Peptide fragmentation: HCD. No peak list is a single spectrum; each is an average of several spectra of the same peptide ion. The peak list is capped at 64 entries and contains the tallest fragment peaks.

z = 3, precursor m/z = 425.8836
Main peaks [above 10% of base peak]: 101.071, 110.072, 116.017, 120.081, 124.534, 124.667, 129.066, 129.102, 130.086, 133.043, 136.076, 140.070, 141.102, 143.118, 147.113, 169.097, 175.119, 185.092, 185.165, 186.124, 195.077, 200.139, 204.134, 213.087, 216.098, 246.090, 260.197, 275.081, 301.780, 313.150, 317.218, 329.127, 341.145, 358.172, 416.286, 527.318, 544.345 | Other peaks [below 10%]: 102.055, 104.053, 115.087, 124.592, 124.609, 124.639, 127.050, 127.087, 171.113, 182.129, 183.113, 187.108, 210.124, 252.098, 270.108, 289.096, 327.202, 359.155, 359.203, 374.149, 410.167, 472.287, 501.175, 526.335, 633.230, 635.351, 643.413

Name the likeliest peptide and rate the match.
1. ETGAC(cam)NVQVIGK, probability 99%

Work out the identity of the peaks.
101.071: imm Q | 102.055: a1+ | 129.102: y1-H2O+ | 130.086: y1-NH3+ | 133.043: imm C(cam) | 147.113: y1+ | 186.124: y2-H2O+ | 187.108: y2-NH3+ | 204.134: y2+ | 213.087: b2-H2O+ | 270.108: b3-H2O+ | 289.096: int GAC(cam) | 317.218: y3+ | 327.202: int VQV | 341.145: b4-H2O+ | 359.155: b4+ | 374.149: int C(cam)NV | 416.286: y4+ | 501.175: b5-H2O+ | 527.318: y5-NH3+ | 544.345: y5+ | 633.230: b6+ | 643.413: y6+